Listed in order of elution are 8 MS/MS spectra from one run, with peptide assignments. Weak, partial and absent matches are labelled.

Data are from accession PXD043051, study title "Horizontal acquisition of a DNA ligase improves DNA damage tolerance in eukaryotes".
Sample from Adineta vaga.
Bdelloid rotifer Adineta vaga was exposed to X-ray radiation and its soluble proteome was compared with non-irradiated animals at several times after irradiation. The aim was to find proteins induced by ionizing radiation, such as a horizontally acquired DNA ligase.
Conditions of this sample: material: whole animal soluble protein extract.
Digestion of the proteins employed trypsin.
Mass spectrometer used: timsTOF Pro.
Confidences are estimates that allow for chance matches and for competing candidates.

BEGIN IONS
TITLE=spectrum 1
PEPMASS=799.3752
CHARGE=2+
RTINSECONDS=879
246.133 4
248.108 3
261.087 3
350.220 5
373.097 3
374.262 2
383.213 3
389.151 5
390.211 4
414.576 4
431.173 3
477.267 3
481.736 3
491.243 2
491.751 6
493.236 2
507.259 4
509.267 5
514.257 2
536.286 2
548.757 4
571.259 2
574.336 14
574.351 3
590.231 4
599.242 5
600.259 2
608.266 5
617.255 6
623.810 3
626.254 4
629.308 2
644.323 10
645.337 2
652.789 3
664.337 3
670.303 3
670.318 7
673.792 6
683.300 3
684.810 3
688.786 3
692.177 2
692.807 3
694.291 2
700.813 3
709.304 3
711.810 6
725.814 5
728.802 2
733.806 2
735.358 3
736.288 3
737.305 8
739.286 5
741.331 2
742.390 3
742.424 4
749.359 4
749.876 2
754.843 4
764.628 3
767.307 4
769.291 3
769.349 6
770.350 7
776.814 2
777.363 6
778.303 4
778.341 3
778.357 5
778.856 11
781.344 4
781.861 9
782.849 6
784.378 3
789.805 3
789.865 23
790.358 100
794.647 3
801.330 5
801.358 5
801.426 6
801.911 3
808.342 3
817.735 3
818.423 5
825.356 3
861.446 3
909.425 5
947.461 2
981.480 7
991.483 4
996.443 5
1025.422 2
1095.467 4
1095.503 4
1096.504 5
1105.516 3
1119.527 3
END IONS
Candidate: VAGKDDETGEALSQR plus a sodium ion in place of a proton (+21.982 Da), site not determined
Reliability: 30%
Alternative assignments: something unlisted [70%]
Fragment ions:
390.211  y3
574.336  y5
861.446  y8
1105.516  y10
493.236  b5
608.266  b6
737.305  b7
1095.467  b11
742.390  y7-H2O
741.331  y14-NH3^2
790.358  prec-H2O^2

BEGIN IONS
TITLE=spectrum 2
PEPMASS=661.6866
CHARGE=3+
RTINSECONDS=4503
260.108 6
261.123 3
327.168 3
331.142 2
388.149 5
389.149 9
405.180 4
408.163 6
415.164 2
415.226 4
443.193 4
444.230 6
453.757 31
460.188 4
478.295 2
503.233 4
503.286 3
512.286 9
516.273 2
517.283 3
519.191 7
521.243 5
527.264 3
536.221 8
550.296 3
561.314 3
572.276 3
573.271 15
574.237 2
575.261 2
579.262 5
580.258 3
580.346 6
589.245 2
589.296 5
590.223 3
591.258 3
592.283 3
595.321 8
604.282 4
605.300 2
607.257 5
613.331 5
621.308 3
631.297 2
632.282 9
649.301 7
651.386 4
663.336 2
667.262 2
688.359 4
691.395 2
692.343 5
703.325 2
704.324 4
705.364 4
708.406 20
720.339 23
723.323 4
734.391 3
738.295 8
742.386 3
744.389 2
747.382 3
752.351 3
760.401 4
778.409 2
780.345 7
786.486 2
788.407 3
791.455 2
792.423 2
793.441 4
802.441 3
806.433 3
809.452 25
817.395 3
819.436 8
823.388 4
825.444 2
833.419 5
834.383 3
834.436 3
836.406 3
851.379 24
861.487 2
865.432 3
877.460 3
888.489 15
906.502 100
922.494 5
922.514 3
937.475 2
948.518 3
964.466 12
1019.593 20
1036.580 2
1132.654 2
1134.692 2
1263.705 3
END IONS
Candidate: LAMQEFMLLPTGAK[Carbamidomethyl]TFK
Reliability: 65%
Alternative assignments: something unlisted [35%]
Fragment ions:
580.346  y4
651.386  y5
708.406  y6
809.452  y7
906.502  y8
453.757  y8^2
1019.593  y9
1263.705  y11
834.436  y14^2
444.230  b4
573.271  b5
720.339  b6
851.379  b7
964.466  b8
791.455  y7-H2O
792.423  y7-NH3
888.489  y8-H2O
825.444  y14-H2O^2
692.343  a6
823.388  a7
260.108  int MQ
327.168  int PTGA
331.142  int AMQ
389.149  int MQE
405.180  int QEF
460.188  int AMQE
512.286  int PTGAK[Carbamidomethyl]
521.243  int EFML
536.221  int MQEF
613.331  int PTGAK[Carbamidomethyl]T

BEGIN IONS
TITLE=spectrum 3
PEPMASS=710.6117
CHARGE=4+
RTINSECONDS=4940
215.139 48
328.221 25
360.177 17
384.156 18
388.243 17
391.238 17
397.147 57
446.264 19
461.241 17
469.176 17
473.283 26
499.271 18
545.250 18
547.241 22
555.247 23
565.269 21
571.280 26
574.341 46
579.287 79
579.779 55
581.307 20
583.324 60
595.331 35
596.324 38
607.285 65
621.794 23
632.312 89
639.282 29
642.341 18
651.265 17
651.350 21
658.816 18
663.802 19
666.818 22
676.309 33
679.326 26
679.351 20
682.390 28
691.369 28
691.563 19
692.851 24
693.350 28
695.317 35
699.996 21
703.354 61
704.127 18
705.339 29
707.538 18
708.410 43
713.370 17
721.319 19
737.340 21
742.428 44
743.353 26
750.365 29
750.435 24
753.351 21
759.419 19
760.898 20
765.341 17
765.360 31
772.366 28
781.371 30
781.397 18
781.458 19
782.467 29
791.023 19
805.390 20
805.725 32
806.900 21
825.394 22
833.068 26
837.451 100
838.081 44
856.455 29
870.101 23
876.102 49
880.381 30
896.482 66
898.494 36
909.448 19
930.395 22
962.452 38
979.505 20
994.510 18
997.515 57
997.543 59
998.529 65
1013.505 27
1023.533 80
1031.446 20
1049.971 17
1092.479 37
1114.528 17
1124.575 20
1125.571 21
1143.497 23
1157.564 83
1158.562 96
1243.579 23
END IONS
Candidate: TLLVVSHDQSFLDNIC[Carbamidomethyl]TDVVHLDAK
Reliability: 75%
Alternative assignments: something unlisted [25%]
Fragment ions:
446.264  y4
583.324  y5
682.390  y6
781.458  y7
391.238  y7^2
896.482  y8
997.543  y9
499.271  y9^2
1157.564  y10
579.287  y10^2
692.851  y12^2
750.365  y13^2
806.900  y14^2
838.081  y22^3
215.139  b2
328.221  b3
979.505  y9-H2O
693.350  y12^2 13C
1158.562  y10 13C

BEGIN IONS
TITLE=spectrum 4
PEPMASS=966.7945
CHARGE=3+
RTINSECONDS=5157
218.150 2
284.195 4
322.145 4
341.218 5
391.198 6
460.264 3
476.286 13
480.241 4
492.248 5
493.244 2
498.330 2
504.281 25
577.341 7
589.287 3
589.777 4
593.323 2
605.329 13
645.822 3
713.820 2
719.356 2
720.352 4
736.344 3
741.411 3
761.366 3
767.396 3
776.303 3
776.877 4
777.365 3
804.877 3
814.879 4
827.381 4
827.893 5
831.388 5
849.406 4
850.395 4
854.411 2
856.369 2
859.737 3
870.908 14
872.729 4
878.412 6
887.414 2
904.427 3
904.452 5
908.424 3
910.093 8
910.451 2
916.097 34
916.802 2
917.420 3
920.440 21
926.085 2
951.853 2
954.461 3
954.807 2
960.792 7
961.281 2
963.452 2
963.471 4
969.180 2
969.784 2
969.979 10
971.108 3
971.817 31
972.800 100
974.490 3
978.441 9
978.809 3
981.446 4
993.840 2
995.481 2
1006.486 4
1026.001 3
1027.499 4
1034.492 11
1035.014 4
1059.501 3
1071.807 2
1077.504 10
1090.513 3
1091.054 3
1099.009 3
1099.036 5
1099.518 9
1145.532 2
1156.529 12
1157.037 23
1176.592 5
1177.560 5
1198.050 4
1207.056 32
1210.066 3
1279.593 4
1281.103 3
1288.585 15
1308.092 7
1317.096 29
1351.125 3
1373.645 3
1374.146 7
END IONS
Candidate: GILGYT[Dehydrated]DEEVVSTDFIGDTHSSIFDAK
Reliability: 70%
Alternative assignments: GILGYTDE[Dehydrated]EVVSTDFIGDTHSSIFDAK [10%]; GILGYTD[Dehydrated]EEVVSTDFIGDTHSSIFDAK [5%]; something unlisted [15%]
Fragment ions (best match):
218.150  y2
480.241  y4
593.323  y5
767.396  y7
904.452  y8
1177.560  y11
589.287  y11^2
645.822  y12^2
719.356  y13^2
776.877  y14^2
827.381  y15^2
870.908  y16^2
920.440  y17^2
969.979  y18^2
1034.492  y19^2
1099.009  y20^2
1156.529  y21^2
1198.050  y22^2
1279.593  y23^2
1308.092  y24^2
910.093  y25^3
284.195  b3
341.218  b4
504.281  b5
831.388  b8
1059.501  b10
1210.066  b23^2
887.414  y8-NH3
1026.001  y19-NH3^2
1090.513  y20-NH3^2
476.286  a5
960.792  prec-H2O^3
1157.037  y21^2 13C

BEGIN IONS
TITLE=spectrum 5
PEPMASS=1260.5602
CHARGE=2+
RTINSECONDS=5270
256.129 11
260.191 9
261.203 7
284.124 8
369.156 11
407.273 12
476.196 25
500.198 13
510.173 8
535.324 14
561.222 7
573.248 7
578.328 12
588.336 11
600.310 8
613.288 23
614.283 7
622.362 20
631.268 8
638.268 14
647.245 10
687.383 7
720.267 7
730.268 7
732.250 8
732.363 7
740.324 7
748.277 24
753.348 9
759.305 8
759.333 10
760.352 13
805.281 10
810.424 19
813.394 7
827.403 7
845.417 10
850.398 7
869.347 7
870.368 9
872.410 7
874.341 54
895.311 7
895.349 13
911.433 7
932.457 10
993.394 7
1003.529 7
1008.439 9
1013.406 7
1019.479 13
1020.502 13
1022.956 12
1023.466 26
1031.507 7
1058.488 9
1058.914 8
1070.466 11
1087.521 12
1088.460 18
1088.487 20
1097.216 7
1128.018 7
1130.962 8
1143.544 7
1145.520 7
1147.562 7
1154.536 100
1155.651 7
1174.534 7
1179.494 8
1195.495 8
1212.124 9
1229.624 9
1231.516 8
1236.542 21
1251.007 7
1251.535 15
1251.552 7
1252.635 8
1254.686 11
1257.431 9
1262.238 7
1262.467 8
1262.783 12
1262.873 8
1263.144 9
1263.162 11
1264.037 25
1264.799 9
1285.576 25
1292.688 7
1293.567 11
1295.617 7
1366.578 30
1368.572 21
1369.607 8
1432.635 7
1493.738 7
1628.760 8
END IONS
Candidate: C[Pyro-carbamidomethyl]GFKPGEDTIFMPC[Carbamidomethyl]SGMSGAFLK
Reliability: 70%
Alternative assignments: something unlisted [30%]
Fragment ions:
407.273  y3
535.324  y5
622.362  y6
810.424  y8
1154.536  y11
1285.576  y12
1432.635  y13
1022.956  y19^2
476.196  b4
573.248  b5
759.305  b7
874.341  b8
1088.460  b10
1366.578  b12
993.394  b18^2
1130.962  b21^2
1628.760  y15-H2O
872.410  y16-H2O^2
1070.466  b10-H2O
1013.406  b19-NH3^2
1251.552  prec-H2O^2
284.124  int PGE
500.198  int PGEDT
1023.466  y19^2 13C

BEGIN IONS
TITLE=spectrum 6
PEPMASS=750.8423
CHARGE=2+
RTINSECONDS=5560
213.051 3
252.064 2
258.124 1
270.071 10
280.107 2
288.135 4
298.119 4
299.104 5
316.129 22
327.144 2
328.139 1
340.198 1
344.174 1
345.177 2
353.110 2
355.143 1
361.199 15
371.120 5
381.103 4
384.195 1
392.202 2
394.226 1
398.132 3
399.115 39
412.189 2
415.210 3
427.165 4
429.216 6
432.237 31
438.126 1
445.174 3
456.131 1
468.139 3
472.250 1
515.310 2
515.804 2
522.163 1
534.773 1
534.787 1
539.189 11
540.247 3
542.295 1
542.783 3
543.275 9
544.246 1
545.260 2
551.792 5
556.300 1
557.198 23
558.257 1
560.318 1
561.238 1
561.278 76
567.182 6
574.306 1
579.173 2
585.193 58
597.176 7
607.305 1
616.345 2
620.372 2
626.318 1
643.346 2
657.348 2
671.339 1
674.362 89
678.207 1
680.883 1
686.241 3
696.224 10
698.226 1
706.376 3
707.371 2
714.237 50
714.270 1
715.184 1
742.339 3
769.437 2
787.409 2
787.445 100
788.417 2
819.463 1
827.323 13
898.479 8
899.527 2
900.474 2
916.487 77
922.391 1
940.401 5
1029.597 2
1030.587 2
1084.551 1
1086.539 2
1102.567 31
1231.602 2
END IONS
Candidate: DN[Ammonia-loss]GEWELIEAWR
Reliability: 70%
Alternative assignments: something unlisted [30%]
Fragment ions:
361.199  y2
432.237  y3
561.278  y4
674.362  y5
787.445  y6
394.226  y6^2
916.487  y7
1102.567  y8
551.792  y8^2
1231.602  y9
213.051  b2
270.071  b3
399.115  b4
585.193  b5
714.237  b6
827.323  b7
940.401  b8
344.174  y2-NH3
415.210  y3-NH3
544.246  y4-NH3
769.437  y6-H2O
898.479  y7-H2O
1084.551  y8-H2O
542.783  y8-H2O^2
607.305  y9-H2O^2
252.064  b3-H2O
381.103  b4-H2O
567.182  b5-H2O
696.224  b6-H2O
922.391  b8-H2O
371.120  a4
557.198  a5
686.241  a6
258.124  int AW
288.135  int EW-CO
298.119  int EW-H2O
316.129  int EW
429.216  int WEL
445.174  int EWE
542.295  int WELI
558.257  int EWEL

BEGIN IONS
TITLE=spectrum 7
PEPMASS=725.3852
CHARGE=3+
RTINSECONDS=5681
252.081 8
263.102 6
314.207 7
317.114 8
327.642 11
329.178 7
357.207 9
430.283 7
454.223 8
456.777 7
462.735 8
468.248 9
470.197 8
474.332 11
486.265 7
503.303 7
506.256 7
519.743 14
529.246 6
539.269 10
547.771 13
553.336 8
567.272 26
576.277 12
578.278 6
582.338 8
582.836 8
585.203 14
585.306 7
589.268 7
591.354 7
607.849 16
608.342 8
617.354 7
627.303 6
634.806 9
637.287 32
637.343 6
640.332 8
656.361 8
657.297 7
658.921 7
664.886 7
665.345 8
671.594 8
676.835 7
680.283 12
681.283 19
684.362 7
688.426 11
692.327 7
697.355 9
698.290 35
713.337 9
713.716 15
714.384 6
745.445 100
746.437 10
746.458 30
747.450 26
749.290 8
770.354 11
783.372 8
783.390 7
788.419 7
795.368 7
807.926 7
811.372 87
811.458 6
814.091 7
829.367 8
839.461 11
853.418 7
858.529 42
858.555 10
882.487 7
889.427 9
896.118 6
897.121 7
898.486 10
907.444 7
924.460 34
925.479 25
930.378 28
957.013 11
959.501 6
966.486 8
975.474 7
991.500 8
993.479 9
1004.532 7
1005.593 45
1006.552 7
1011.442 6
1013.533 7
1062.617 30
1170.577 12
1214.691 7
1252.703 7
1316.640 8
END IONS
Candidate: MHNN[Deamidated]SLLLSTGFLGDVLTLK
Reliability: 50%
Alternative assignments: MHN[Deamidated]NSLLLSTGFLGDVLTLK [45%]
Fragment ions (best match):
474.332  y4
688.426  y6
745.445  y7
858.529  y8
1005.593  y9
503.303  y9^2
1062.617  y10
582.338  y11^2
585.203  b5
698.290  b6
811.372  b7
924.460  b8
462.735  b8^2
506.256  b9^2
1316.640  b12
907.444  b17^2
1013.533  y19-NH3^2
680.283  b6-H2O
454.223  b8-NH3^2
993.479  b9-H2O
547.771  b10-H2O^2
576.277  b11-H2O^2
314.207  int SLL
582.836  y11^2 13C

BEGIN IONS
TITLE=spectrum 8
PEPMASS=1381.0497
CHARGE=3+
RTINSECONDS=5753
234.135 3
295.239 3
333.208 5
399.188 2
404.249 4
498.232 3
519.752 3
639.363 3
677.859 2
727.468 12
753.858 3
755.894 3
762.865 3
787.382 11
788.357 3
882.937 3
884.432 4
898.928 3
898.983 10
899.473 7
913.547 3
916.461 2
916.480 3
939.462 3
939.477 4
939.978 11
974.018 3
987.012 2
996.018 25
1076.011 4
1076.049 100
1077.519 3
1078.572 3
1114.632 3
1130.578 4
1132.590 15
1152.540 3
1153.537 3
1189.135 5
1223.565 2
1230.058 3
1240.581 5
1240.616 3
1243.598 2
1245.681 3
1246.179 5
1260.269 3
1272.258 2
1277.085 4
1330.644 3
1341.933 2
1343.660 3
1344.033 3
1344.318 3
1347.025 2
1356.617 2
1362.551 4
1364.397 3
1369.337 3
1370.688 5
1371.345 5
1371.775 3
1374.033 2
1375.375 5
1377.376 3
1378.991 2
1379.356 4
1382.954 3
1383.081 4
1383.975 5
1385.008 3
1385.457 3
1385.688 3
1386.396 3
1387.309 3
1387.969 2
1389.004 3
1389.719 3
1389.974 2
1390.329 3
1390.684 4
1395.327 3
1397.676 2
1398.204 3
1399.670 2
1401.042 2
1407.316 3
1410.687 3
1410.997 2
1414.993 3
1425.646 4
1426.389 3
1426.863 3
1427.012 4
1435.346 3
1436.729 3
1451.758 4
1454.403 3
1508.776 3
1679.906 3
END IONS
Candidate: ESLDDKVPE[Methyl]VNPNAELILPPC[Carbamidomethyl]PISQQESNWPLLAVSK
Reliability: 35%
Alternative assignments: something unlisted [65%]
Fragment ions:
333.208  y3
404.249  y4
727.468  y7
913.547  y8
1114.632  y10
898.983  y16^2
1076.049  y19^2
1132.590  y20^2
1189.135  y21^2
1245.681  y22^2
787.382  b7
884.432  b8
1240.616  b11
882.937  b16^2
939.477  b17^2
996.018  b18^2
1385.688  b25^2
677.859  y12-NH3^2
1223.565  b11-NH3
987.012  b18-H2O^2
1375.375  prec-NH3^3
1246.179  y22^2 13C